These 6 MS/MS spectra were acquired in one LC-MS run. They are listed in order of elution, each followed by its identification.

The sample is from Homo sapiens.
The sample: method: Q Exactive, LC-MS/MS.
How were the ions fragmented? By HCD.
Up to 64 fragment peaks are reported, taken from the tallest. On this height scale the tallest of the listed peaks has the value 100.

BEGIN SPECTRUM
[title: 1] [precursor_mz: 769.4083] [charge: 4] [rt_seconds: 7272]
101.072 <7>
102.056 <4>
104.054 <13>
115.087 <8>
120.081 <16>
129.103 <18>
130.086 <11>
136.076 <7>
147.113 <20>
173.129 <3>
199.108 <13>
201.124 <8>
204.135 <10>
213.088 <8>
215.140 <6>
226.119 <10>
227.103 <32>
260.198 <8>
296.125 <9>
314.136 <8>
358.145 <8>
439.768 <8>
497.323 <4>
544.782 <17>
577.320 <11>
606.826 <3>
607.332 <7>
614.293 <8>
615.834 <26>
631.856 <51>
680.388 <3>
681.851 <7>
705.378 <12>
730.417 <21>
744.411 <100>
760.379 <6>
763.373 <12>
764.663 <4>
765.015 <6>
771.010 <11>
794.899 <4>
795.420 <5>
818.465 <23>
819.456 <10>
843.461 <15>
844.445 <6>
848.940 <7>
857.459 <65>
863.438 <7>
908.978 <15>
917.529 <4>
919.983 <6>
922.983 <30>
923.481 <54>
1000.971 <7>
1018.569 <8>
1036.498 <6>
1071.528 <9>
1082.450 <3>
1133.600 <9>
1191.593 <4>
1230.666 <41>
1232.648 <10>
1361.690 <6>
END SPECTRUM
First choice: RVVAAPQRPGTEPQPEMPDTVLQSETLK - 99%
Mods: none
Protein: Mitochondrial proton/calcium exchanger protein (LETM1, O95202)
Organism: Homo sapiens
Neutral mass: 3073.604 Da
Peak labels: [(147.113, "y1"), (260.198, "y2"), (577.320, "y5"), (705.378, "y6"), (818.465, "y7"), (917.529, "y8"), (1018.569, "y9"), (1133.600, "y10"), (1230.666, "y11"), (615.834, "y11^2"), (1361.690, "y12"), (497.323, "b5"), (439.768, "b8^2"), (631.856, "b12^2"), (680.388, "b13^2"), (744.411, "b14^2"), (857.459, "b16^2"), (922.983, "b17^2"), (129.103, "y1-H2O"), (130.086, "y1-NH3"), (606.826, "y11-H2O^2"), (848.940, "b16-NH3^2"), (173.129, "int. TV-CO"), (199.108, "int. EP-CO"), (201.124, "int. TV"), (213.088, "int. PD"), (215.140, "int. TL"), (226.119, "int. PQ"), (227.103, "int. EP"), (296.125, "int. PDT-H2O"), (314.136, "int. PDT"), (358.145, "int. PEM"), (101.072, "imm. Q"), (102.056, "imm. E"), (104.054, "imm. M"), (923.481, "b17^2 M+1")]

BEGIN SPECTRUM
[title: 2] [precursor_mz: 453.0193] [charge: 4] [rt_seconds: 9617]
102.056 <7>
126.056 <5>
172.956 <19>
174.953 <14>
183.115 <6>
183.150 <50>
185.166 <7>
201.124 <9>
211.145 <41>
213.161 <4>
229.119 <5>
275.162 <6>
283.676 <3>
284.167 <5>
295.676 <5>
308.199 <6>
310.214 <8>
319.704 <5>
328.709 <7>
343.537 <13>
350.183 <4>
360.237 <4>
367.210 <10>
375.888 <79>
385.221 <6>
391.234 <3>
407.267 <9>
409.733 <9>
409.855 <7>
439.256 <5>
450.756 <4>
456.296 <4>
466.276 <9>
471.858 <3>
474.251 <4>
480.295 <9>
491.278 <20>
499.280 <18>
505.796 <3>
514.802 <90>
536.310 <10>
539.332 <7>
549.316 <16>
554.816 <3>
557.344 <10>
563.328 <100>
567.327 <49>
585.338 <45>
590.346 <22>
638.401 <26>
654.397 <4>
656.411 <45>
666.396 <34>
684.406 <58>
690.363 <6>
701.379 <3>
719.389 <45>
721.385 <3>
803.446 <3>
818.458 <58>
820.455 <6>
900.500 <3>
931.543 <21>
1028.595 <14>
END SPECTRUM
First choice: EVRLSVPPLVEVMRGK - 99%
Mods: none
Protein: Basal cell adhesion molecule (BCAM, P50895)
Organism: Homo sapiens
Neutral mass: 1808.048 Da
Peak labels: [(360.237, "y3"), (491.278, "y4"), (590.346, "y5"), (295.676, "y5^2"), (719.389, "y6"), (818.458, "y7"), (409.733, "y7^2"), (931.543, "y8"), (466.276, "y8^2"), (1028.595, "y9"), (514.802, "y9^2"), (343.537, "y9^3"), (563.328, "y10^2"), (375.888, "y10^3"), (229.119, "b2"), (385.221, "b3"), (585.338, "b5"), (684.406, "b6"), (391.234, "b7^2"), (474.251, "y4-NH3"), (701.379, "y6-H2O"), (505.796, "y9-H2O^2"), (554.816, "y10-NH3^2"), (367.210, "b3-H2O"), (480.295, "b4-H2O"), (567.327, "b5-H2O"), (284.167, "b5-H2O^2"), (666.396, "b6-H2O"), (102.056, "a1"), (201.124, "a2"), (557.344, "a5"), (656.411, "a6"), (183.150, "int. PL-CO"), (185.166, "int. LV-CO"), (211.145, "int. PL"), (213.161, "int. LV"), (308.199, "int. PPL"), (310.214, "int. PLV"), (407.267, "int. VPPL"), (439.256, "int. PLVE"), (456.296, "int. VRLS"), (536.310, "int. PPLVE")]

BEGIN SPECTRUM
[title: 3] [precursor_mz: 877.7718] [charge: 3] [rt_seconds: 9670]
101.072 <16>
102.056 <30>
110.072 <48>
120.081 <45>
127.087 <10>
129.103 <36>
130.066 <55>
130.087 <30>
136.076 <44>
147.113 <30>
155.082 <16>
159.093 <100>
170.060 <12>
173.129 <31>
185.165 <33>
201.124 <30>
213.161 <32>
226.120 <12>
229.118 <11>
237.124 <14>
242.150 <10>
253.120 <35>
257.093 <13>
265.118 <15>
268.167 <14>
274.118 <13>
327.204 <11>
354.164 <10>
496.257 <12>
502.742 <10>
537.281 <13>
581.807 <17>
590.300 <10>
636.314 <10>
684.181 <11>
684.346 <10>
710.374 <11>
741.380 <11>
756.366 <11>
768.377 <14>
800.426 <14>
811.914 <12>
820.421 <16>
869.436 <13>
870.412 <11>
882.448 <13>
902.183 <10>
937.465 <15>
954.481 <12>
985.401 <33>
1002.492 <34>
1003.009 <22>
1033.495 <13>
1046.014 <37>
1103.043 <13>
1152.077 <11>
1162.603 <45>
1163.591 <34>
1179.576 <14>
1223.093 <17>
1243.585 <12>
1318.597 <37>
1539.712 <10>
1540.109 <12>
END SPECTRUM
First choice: WSGPLSLQEVDEQPQHPLHVTYA - 99%
Mods: none
Protein: Phosphatidylethanolamine-binding protein 1 (PEBP1, P30086)
Organism: Homo sapiens
Neutral mass: 2630.294 Da
Peak labels: [(253.120, "y2"), (354.164, "y3"), (590.300, "y5"), (800.426, "y7"), (1162.603, "y10"), (581.807, "y10^2"), (1002.492, "y17^2"), (1046.014, "y18^2"), (1179.576, "y21^2"), (1223.093, "y22^2"), (274.118, "b2"), (741.380, "b7"), (869.436, "b8"), (268.167, "int. GPL"), (710.374, "int. PQHPLH"), (101.072, "imm. Q"), (102.056, "imm. E"), (110.072, "imm. H"), (136.076, "imm. Y"), (159.093, "imm. W")]

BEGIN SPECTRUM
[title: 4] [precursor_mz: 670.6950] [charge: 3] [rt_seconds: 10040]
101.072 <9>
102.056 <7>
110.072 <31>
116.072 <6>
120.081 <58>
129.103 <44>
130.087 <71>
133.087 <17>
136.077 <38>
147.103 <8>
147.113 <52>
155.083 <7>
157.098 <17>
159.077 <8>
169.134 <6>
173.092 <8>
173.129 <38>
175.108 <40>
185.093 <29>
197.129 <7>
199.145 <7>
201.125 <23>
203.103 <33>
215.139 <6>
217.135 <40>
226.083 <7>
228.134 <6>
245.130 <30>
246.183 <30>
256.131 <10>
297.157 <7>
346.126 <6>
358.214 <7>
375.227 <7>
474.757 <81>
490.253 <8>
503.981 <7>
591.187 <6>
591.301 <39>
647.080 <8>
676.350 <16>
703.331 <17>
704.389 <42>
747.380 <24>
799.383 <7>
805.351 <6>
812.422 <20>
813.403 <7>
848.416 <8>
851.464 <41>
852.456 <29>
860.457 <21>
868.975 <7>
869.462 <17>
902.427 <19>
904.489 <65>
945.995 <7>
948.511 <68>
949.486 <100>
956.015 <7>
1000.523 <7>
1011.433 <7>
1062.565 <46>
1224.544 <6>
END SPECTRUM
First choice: TTALQRYDLPFITDEVK - 99%
Mods: none
Protein: Microsomal triglyceride transfer protein large subunit (MTTP, P55157)
Organism: Homo sapiens
Neutral mass: 2009.063 Da
Peak labels: [(147.113, "y1"), (246.183, "y2"), (375.227, "y3"), (490.253, "y4"), (591.301, "y5"), (704.389, "y6"), (851.464, "y7"), (948.511, "y8"), (474.757, "y8^2"), (812.422, "y13^2"), (868.975, "y14^2"), (904.489, "y15^2"), (203.103, "b2"), (949.486, "b8"), (1062.565, "b9"), (129.103, "y1-H2O"), (130.087, "y1-NH3"), (860.457, "y14-NH3^2"), (945.995, "y16-H2O^2"), (185.093, "b2-H2O"), (256.131, "b3-H2O"), (175.108, "a2"), (155.083, "int. TA-H2O"), (173.092, "int. TA"), (197.129, "int. IT-H2O"), (215.139, "int. IT"), (217.135, "int. PF-CO"), (245.130, "int. PF"), (346.126, "int. TDE"), (358.214, "int. LPF"), (703.331, "int. PFITDE"), (101.072, "imm. Q"), (102.056, "imm. E"), (120.081, "imm. F"), (136.077, "imm. Y")]

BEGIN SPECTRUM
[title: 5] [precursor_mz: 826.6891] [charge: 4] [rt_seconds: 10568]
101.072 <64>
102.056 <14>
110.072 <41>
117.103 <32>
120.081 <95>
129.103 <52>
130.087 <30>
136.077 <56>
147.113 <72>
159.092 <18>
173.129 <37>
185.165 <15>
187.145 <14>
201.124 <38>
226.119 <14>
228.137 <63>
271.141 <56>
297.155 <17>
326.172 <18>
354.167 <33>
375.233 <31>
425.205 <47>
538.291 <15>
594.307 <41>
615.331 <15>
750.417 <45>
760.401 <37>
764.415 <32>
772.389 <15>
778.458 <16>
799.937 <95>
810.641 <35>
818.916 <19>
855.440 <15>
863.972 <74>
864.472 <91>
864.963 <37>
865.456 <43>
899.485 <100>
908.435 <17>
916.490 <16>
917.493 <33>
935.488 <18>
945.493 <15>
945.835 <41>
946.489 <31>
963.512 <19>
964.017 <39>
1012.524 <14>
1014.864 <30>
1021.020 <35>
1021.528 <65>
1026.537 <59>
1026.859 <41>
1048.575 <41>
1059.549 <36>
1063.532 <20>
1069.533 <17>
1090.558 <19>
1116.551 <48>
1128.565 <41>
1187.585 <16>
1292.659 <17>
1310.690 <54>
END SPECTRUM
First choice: VQEQVHTLLSQDQAQAARLPPQDFLDRLS - 99%
Mods: none
Protein: Cytoskeleton-associated protein 4 (CKAP4, Q07065)
Organism: Homo sapiens
Neutral mass: 3302.727 Da
Peak labels: [(375.233, "y3"), (750.417, "y6"), (865.456, "y7"), (1090.558, "y9"), (1187.585, "y10"), (594.307, "y10^2"), (764.415, "y13^2"), (799.937, "y14^2"), (863.972, "y15^2"), (899.485, "y16^2"), (963.512, "y17^2"), (1021.020, "y18^2"), (1128.565, "y20^2"), (228.137, "b2"), (935.488, "b8"), (1048.575, "b9"), (201.124, "y2-H2O"), (855.440, "y15-NH3^2"), (1012.524, "y18-NH3^2"), (917.493, "b8-H2O"), (226.119, "int. PQ"), (271.141, "int. AQA"), (101.072, "imm. Q"), (102.056, "imm. E"), (110.072, "imm. H"), (120.081, "imm. F"), (864.472, "y15^2 M+1"), (964.017, "y17^2 M+1"), (1021.528, "y18^2 M+1")]

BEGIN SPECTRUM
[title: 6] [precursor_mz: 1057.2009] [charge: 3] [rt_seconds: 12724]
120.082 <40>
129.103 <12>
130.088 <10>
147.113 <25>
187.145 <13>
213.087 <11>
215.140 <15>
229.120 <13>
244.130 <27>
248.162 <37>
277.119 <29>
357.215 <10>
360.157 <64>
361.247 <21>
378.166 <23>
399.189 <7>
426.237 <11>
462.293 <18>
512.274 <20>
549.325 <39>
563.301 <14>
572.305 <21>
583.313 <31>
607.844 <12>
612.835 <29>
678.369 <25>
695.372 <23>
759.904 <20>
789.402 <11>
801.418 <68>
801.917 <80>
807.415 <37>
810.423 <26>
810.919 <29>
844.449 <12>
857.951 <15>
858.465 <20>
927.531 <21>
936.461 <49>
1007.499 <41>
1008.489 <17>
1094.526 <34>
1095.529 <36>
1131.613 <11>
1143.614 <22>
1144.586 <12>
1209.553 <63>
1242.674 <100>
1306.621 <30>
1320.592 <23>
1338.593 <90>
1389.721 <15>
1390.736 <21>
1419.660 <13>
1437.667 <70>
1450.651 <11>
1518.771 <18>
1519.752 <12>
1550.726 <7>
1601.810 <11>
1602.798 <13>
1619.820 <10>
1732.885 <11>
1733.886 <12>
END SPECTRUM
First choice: SGVLSLDRVESVFETLVEDSAEEESTLTK - 99%
Mods: none
Protein: Hypoxia up-regulated protein 1 (HYOU1, Q9Y4L1)
Organism: Homo sapiens
Neutral mass: 3168.581 Da
Peak labels: [(147.113, "y1"), (248.162, "y2"), (361.247, "y3"), (462.293, "y4"), (549.325, "y5"), (678.369, "y6"), (807.415, "y7"), (936.461, "y8"), (1007.499, "y9"), (1094.526, "y10"), (1209.553, "y11"), (1338.593, "y12"), (1437.667, "y13"), (1550.726, "y14"), (244.130, "b3"), (357.215, "b4"), (927.531, "b9"), (1143.614, "b11"), (572.305, "b11^2"), (1242.674, "b12"), (1389.721, "b13"), (695.372, "b13^2"), (1518.771, "b14"), (759.904, "b14^2"), (1619.820, "b15"), (810.423, "b15^2"), (129.103, "y1-H2O"), (130.088, "y1-NH3"), (789.402, "y7-H2O"), (1320.592, "y12-H2O"), (1419.660, "y13-H2O"), (426.237, "b5-H2O"), (563.301, "b11-H2O^2"), (612.835, "b12-H2O^2"), (1601.810, "b15-H2O"), (1602.798, "b15-NH3"), (801.418, "b15-H2O^2"), (801.917, "b15-NH3^2"), (857.951, "b16-H2O^2"), (187.145, "int. TL-CO"), (215.140, "int. TL"), (229.120, "int. LD"), (277.119, "int. FE"), (360.157, "int. FET-H2O"), (378.166, "int. FET"), (120.082, "imm. F"), (810.919, "b15^2 M+1"), (1095.529, "y10 M+1"), (1390.736, "b13 M+1")]